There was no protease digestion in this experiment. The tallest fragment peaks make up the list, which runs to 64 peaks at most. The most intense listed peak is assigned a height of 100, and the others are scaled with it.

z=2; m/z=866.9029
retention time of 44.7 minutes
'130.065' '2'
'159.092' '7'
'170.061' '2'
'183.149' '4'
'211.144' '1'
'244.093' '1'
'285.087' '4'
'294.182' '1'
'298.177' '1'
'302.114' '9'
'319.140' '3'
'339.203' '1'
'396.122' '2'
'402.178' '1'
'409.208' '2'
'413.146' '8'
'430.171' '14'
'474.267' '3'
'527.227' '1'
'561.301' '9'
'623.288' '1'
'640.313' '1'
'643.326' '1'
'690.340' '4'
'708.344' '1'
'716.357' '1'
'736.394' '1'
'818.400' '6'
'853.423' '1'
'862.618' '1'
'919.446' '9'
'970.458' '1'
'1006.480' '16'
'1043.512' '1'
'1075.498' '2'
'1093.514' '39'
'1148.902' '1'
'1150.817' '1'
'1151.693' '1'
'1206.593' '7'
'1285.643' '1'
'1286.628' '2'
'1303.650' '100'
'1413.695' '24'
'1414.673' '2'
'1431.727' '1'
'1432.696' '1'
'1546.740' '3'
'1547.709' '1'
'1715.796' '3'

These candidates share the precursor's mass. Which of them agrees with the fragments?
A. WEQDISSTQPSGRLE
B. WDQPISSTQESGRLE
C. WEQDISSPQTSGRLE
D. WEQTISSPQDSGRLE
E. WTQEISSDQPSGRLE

B.

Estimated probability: 0.99
Fragment matches:
imm W	159.092
internal PI-CO	183.149
internal PI	211.144
internal DQ	244.093
internal PIS	298.177
b2	302.114
internal QPI	339.203
a3	402.178
b3-NH3	413.146
b3	430.171
y4	474.267
b4	527.227
y5	561.301
b5-NH3	623.288
b5	640.313
y12-H2O 2+	643.326
y6	690.340
y13 2+	716.357
y7	818.400
y8	919.446
y9	1006.480
y10-H2O	1075.498
y10	1093.514
y11	1206.593
y12-H2O	1285.643
y12-NH3	1286.628
y12	1303.650
y13-H2O	1413.695
y13-NH3	1414.673
y13	1431.727
y14	1546.740